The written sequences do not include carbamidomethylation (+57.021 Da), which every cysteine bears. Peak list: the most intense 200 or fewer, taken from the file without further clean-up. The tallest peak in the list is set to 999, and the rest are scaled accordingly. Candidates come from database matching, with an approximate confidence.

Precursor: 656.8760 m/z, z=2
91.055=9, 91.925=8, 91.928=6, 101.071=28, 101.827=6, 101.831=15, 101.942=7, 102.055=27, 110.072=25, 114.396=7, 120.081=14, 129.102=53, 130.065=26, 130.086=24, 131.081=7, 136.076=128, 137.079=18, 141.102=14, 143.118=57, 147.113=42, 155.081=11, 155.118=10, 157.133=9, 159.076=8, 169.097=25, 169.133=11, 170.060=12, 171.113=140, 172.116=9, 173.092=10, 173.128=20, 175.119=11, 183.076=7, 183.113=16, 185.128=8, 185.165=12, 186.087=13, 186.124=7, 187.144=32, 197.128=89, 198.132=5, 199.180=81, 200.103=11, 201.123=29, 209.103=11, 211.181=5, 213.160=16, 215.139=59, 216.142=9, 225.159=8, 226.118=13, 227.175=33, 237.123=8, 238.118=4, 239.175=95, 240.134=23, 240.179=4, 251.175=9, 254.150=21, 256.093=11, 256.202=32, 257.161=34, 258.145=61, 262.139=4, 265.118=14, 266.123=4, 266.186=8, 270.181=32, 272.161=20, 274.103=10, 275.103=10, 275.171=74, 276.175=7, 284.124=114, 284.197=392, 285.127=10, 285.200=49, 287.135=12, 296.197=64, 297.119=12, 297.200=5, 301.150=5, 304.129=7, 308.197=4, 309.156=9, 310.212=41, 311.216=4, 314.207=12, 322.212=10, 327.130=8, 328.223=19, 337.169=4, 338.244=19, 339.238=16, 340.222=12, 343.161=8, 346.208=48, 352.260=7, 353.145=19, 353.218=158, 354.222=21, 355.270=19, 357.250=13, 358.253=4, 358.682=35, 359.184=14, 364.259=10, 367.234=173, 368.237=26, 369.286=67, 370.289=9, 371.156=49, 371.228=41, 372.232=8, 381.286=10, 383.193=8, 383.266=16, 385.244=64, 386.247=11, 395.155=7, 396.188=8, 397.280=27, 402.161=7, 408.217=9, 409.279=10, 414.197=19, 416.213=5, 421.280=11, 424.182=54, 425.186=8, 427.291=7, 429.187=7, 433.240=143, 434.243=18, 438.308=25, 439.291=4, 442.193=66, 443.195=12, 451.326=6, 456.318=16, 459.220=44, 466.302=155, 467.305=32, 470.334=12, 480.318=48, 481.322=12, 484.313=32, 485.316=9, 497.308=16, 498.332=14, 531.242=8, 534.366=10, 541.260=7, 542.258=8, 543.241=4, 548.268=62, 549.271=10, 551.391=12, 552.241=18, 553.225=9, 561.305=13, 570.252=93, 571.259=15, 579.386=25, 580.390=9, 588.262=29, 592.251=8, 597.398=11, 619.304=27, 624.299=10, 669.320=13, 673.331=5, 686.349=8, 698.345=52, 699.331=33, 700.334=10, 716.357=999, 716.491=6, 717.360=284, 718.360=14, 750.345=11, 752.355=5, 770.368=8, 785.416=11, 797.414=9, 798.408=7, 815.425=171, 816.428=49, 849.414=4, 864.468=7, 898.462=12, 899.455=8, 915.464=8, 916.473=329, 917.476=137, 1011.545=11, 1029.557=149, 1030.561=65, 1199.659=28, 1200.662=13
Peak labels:
m/z 716.357: y7
m/z 284.197: b3
m/z 916.473: y9
m/z 717.360: y7 iso1
m/z 815.425: y8
m/z 1029.557: y10
m/z 433.240: y4
m/z 171.113: b2
m/z 917.476: y9 iso1
m/z 284.124: internal-PAD
m/z 570.252: internal-PADSAQ
m/z 197.128: internal-VP
m/z 199.180: internal-II-CO
m/z 275.171: y2
m/z 369.286: a4
m/z 442.193: internal-PADSA
m/z 1030.561: y10 iso1
m/z 296.197: internal-ITV-H2O
m/z 385.244: internal-GIIT
m/z 548.268: y5
m/z 258.145: y2-NH3
m/z 215.139: internal-IT
m/z 143.118: a2
m/z 129.102: y1-H2O
m/z 698.345: y7-H2O
m/z 371.156: internal-PADS
m/z 285.200: b3 iso1
m/z 816.428: y8 iso1
m/z 346.208: y3
m/z 480.318: b5-H2O
m/z 147.113: y1
m/z 310.212: internal-IIT-H2O
m/z 358.682: y7(2+)
m/z 257.161: y2-H2O
m/z 227.175: internal-II
m/z 699.331: y7-NH3
m/z 256.202: a3
m/z 187.144: internal-IT-CO
m/z 201.123: internal-TV
m/z 1199.659: y12
m/z 101.071: immonium Q
m/z 619.304: y6
m/z 397.280: b4
m/z 579.386: b6-H2O
m/z 169.097: internal-PA
m/z 130.086: y1-NH3
m/z 173.128: internal-TV-CO
m/z 328.223: internal-IIT
m/z 434.243: y4 iso1
m/z 183.113: internal-TV-H2O
m/z 571.259: internal-PADSAQ iso1
m/z 718.360: y7 iso2
m/z 359.184: y7(2+) iso1
m/z 141.102: internal-PA-CO
m/z 498.332: b5
m/z 1200.662: y12 iso1
m/z 898.462: y9-H2O
m/z 481.322: b5-H2O iso1
m/z 287.135: internal-SAQ
m/z 470.334: a5
m/z 314.207: internal-ITV
m/z 443.195: internal-PADSA iso1
m/z 256.093: internal-ADS-H2O
m/z 200.103: internal-AQ
m/z 1011.545: y10-H2O
m/z 386.247: internal-GIIT iso1
m/z 597.398: b6
m/z 169.133: internal-VP-CO
m/z 285.127: internal-PAD iso1
m/z 274.103: internal-ADS
m/z 700.334: y7-NH3 iso1
m/z 549.271: y5 iso1
m/z 172.116: b2 iso1
m/z 797.414: y8-H2O
m/z 216.142: internal-IT iso1
m/z 580.390: b6-H2O iso1
m/z 408.217: y8(2+)
m/z 370.289: a4 iso1
m/z 159.076: internal-SA
m/z 531.242: y5-NH3
m/z 266.186: b3-H2O
m/z 383.193: internal-VPAD
m/z 427.291: internal-IITV
m/z 276.175: y2 iso1
m/z 402.161: internal-DSAQ
m/z 131.081: internal-SA-CO
m/z 198.132: internal-VP iso1
m/z 301.150: y6-H2O(2+)
m/z 297.200: internal-ITV-H2O iso1
m/z 416.213: y4-NH3
m/z 311.216: internal-IIT-H2O iso1
Sequences that fit:
1. IGIITVPADSAQK (prob. 99%)
PTMs: none; Theoretical neutral mass: 1311.7398 Da; Share of listed intensity explained: 71%; Cleavages seen: 12 of 12; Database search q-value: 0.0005; Protein: Redox-sensing transcriptional repressor Rex (rex, A3DCI1); Residues: 149-161; Protein's organism: Acetivibrio thermocellus; Order not shown by the fragments: none

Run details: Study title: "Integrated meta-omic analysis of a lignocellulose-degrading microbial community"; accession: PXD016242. Sample details: organism: SEM1b microbial consortium (Ruminiclostridium thermocellum, Coprothermobacter proteolyticus, Methanothermobacter thermautotrophicus and others); material: cells from culture; medium: spruce cellulose medium; time: 13 h. The digest was prepared with trypsin. The instrument in this experiment was Q Exactive; ions were fragmented by HCD.